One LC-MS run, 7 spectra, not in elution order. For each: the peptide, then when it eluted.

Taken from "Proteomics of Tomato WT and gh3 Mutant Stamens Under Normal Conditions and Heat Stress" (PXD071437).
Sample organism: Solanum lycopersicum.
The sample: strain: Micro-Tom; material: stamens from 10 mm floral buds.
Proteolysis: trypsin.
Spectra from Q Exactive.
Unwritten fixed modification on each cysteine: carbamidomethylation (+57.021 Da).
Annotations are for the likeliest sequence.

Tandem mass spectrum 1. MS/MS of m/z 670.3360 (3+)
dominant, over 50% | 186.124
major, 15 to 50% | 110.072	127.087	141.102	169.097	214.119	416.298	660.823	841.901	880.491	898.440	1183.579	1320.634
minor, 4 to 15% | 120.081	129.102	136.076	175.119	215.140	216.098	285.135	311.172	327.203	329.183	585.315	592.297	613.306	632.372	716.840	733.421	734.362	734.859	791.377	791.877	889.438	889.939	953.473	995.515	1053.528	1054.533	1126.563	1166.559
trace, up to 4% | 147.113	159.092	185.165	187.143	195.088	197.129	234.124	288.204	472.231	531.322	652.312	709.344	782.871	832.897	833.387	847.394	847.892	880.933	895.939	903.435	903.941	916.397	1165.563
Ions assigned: 175.119 = y1 +R | 288.204 = y2 +L | 416.298 = y3 +K | 531.322 = y4 +D | 632.372 = y5 +T | 733.421 = y6 +T | 880.491 = y7 +F | 995.515 = y8 +D | 1126.563 = y9 +M | 1183.579 = y10 +G | 592.297 = y10++ | 1320.634 = y11 +H | 660.823 = y11++ | 734.362 = y12++ +F | 791.377 = y13++ +N | 841.901 = y14++ +T | 898.440 = y15++ +L | 214.119 = b2 +NV | 327.203 = b3 +L | 1165.563 = y10-H2O | 1166.559 = y10-NH3 | 652.312 = y11-NH3++ | 782.871 = y13-NH3++ | 832.897 = y14-H2O++ | 833.387 = y14-NH3++ | 889.438 = y15-H2O++ | 889.939 = y15-NH3++ | 186.124 = a2 | 187.143 = int(LT-CO) | 195.088 = int(HG) | 197.129 = int(LT-H2O) | 215.140 = int(LT) | 216.098 = int(TN) | 285.135 = int(FH) | 311.172 = int(LTN-H2O) | 329.183 = int(LTN) | 110.072 = imm H | 120.081 = imm F | 734.859 = y12++ isotope | 791.877 = y13++ isotope
Ranked matches:
1. NVLTNFHGMDFTTDKLR (0.99)
tR = 73.0 min

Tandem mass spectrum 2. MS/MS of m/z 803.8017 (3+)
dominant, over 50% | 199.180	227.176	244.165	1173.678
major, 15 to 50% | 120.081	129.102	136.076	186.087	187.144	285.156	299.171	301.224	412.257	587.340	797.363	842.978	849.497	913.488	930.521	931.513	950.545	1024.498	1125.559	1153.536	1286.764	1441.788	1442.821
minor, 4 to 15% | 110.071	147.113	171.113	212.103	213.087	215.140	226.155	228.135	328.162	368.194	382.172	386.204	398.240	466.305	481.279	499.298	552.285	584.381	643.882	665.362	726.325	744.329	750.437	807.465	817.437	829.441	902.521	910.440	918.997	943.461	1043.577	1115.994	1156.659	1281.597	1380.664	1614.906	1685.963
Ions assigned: 147.113 = y1 +K | 244.165 = y2 +P | 584.381 = y5 +NLL | 849.497 = y7 +HQ | 1173.678 = y10 +PNI | 587.340 = y10++ | 1286.764 = y11 +L | 643.882 = y11++ | 750.437 = y14++ +GGV | 807.465 = y15++ +N | 842.978 = y16++ +A | 227.176 = b2 +LL | 412.257 = b4 +GQ | 129.102 = y1-H2O | 226.155 = y2-H2O | 1156.659 = y10-NH3 | 950.545 = b10-NH3 | 199.180 = a2 | 171.113 = int(LG) | 186.087 = int(GQ) | 187.144 = int(TI-CO) | 212.103 = int(PN) | 215.140 = int(TI) | 228.135 = int(QV) | 285.156 = int(GQV) | 299.171 = int(LGQ) | 328.162 = int(NGGV) | 386.204 = int(GQVT) | 398.240 = int(LGQV) | 110.071 = imm H
Ranked matches:
1. LLGQVTIANGGVLPNIHQNLLPK (0.99)
tR = 85.6 min

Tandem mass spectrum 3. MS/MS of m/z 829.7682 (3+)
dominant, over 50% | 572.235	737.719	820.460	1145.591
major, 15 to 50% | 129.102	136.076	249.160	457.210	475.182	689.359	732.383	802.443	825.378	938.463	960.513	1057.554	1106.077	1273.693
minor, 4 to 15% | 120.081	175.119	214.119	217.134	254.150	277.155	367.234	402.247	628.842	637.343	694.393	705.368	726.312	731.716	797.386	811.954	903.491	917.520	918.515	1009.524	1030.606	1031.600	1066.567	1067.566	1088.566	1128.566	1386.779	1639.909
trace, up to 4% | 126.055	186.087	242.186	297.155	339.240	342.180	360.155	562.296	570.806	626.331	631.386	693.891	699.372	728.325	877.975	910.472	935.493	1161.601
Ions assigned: 175.119 = y1 +R | 402.247 = y3 +IN | 689.359 = y6 +GTE | 802.443 = y7 +I | 903.491 = y8 +T | 960.513 = y9 +G | 1088.566 = y10 +Q | 1145.591 = y11 +G | 1273.693 = y12 +K | 637.343 = y12++ | 1386.779 = y13 +I | 693.891 = y13++ | 1639.909 = y16 +PGV | 820.460 = y16++ | 877.975 = y17++ +D | 935.493 = y18++ +D | 1057.554 = y20++ +PF | 705.368 = y20+++ | 1106.077 = y21++ +P | 737.719 = y21+++ | 277.155 = b2 +YI | 1128.566 = y11-NH3 | 628.842 = y12-NH3++ | 811.954 = y16-NH3++ | 249.160 = a2 | 186.087 = int(GQ) | 242.186 = int(IK) | 254.150 = int(PGV) | 342.180 = int(PPF) | 360.155 = int(PFD) | 367.234 = int(PGVI) | 457.210 = int(PPFD) | 475.182 = int(PFDD) | 572.235 = int(PPFDD) | 120.081 = imm F | 136.076 = imm Y
Ranked matches:
1. YIPPFDDPGVIKGQGTIGTEINR (0.99)
tR = 73.9 min

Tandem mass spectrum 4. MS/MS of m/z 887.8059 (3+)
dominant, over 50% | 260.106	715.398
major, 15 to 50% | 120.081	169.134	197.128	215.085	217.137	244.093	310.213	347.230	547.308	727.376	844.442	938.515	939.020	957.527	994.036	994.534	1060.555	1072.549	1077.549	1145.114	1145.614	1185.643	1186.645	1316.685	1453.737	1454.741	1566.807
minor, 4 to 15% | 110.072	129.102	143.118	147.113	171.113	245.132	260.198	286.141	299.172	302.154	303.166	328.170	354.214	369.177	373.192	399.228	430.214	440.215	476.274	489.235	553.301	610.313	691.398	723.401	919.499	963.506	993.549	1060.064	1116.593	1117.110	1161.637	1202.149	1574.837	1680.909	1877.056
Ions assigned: 147.113 = y1 +K | 260.198 = y2 +L | 347.230 = y3 +S | 476.274 = y4 +E | 547.308 = y5 +A | 715.398 = y7 +PA | 844.442 = y8 +E | 957.527 = y9 +I | 1072.549 = y10 +D | 1185.643 = y11 +L | 1316.685 = y12 +M | 1453.737 = y13 +H | 727.376 = y13++ | 1566.807 = y14 +I | 938.515 = y17++ +PVI | 1060.064 = y19++ +DQ | 1116.593 = y20++ +L | 1145.114 = y21++ +G | 260.106 = b3 +GAM | 373.192 = b4 +L | 430.214 = b5 +G | 129.102 = y1-H2O | 993.549 = y18-H2O++ | 994.036 = y18-NH3++ | 143.118 = int(LG-CO) | 169.134 = int(PV-CO) | 171.113 = int(LG) | 197.128 = int(PV) | 217.137 = int(ML-CO) | 244.093 = int(DQ) | 245.132 = int(ML) | 286.141 = int(GLD) | 302.154 = int(MLG) | 310.213 = int(PVI) | 369.177 = int(EPAA) | 440.215 = int(DQPV) | 691.398 = int(PVIIHM) | 110.072 = imm H | 939.020 = y17++ isotope | 994.534 = y18-NH3++ isotope | 1145.614 = y21++ isotope | 1186.645 = y11 isotope | 1454.741 = y13 isotope
Ranked matches:
1. GAMLGLDQPVIIHMLDIEPAAESLK (0.99)
tR = 108.4 min

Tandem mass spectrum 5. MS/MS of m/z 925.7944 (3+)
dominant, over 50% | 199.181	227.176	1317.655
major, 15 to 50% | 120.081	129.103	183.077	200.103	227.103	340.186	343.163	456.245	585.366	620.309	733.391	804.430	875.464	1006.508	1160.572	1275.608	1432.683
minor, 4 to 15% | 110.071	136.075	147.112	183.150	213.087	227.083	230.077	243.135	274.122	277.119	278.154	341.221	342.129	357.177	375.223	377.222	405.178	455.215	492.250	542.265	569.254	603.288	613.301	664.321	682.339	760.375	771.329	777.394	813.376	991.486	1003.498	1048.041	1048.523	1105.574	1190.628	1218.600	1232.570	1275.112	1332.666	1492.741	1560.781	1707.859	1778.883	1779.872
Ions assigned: 147.112 = y1 +K | 278.154 = y2 +M | 377.222 = y3 +V | 492.250 = y4 +D | 620.309 = y5 +Q | 733.391 = y6 +L | 804.430 = y7 +A | 875.464 = y8 +A | 1006.508 = y9 +M | 1105.574 = y10 +V | 1317.655 = y12 +PD | 1432.683 = y13 +D | 1560.781 = y14 +K | 1707.859 = y15 +F | 1778.883 = y16 +A | 1160.572 = y21++ | 1275.112 = y23++ +ND | 227.176 = b2 +IL | 341.221 = b3 +N | 456.245 = b4 +D | 682.339 = b6 +PE | 129.103 = y1-H2O | 603.288 = y5-NH3 | 199.181 = a2 | 213.087 = int(DP) | 227.103 = int(PE) | 230.077 = int(ND) | 243.135 = int(EL) | 274.122 = int(MAA) | 340.186 = int(PEL) | 342.129 = int(DPE) | 343.163 = int(LND) | 357.177 = int(LQD) | 455.215 = int(DPEL) | 542.265 = int(PELMA) | 613.301 = int(PELMAA) | 120.081 = imm F | 1275.608 = y23++ isotope | 1779.872 = y16 isotope
Ranked matches:
1. ILNDPELMAAFKDPDVMAALQDVMK (0.99)
tR = 113.0 min

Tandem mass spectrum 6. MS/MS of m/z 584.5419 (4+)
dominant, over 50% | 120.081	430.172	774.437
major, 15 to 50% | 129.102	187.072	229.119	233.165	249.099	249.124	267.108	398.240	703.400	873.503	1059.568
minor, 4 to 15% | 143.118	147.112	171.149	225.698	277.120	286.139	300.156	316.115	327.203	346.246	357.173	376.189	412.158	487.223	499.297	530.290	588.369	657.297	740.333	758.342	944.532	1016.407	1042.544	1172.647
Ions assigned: 147.112 = y1 +K | 346.246 = y3 +KA | 588.369 = y5 +EL | 703.400 = y6 +D | 774.437 = y7 +A | 873.503 = y8 +V | 944.532 = y9 +A | 1059.568 = y10 +D | 530.290 = y10++ | 1172.647 = y11 +I | 267.108 = b2 +EH | 430.172 = b3 +Y | 657.297 = b5 +LN | 758.342 = b6 +T | 129.102 = y1-H2O | 1042.544 = y10-NH3 | 249.099 = b2-H2O | 412.158 = b3-H2O | 740.333 = b6-H2O | 187.072 = int(DA) | 229.119 = int(ID) | 249.124 = int(EF-CO) | 277.120 = int(EF) | 286.139 = int(DAV) | 300.156 = int(IDA) | 316.115 = int(ADE) | 376.189 = int(FID) | 120.081 = imm F
Ranked matches:
1. EHYLNTEEFIDAVADELKAK (0.99)
tR = 99.8 min

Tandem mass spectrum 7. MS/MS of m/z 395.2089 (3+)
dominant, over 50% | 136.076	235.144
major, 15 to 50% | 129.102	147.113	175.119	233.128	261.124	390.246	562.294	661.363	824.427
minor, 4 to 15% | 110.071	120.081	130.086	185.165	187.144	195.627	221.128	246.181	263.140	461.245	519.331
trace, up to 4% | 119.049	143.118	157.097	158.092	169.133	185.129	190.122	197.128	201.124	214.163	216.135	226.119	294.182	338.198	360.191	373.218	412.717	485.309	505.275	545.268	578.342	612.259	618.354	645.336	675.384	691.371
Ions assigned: 175.119 = y1 +R | 390.246 = y3 +SK | 195.627 = y3++ | 505.275 = y4 +D | 562.294 = y5 +G | 661.363 = y6 +V | 824.427 = y7 +Y | 412.717 = y7++ | 461.245 = y8++ +P | 263.140 = b2 +YV | 360.191 = b3 +P | 158.092 = y1-NH3 | 373.218 = y3-NH3 | 545.268 = y5-NH3 | 235.144 = a2 | 129.102 = int(VG-CO) | 157.097 = int(VG) | 169.133 = int(VP-CO) | 197.128 = int(VP) | 216.135 = int(SK) | 233.128 = int(PY-CO) | 261.124 = int(PY) | 136.076 = imm Y
Ranked matches:
1. YVPYVGDSKR (0.99)
tR = 36.9 min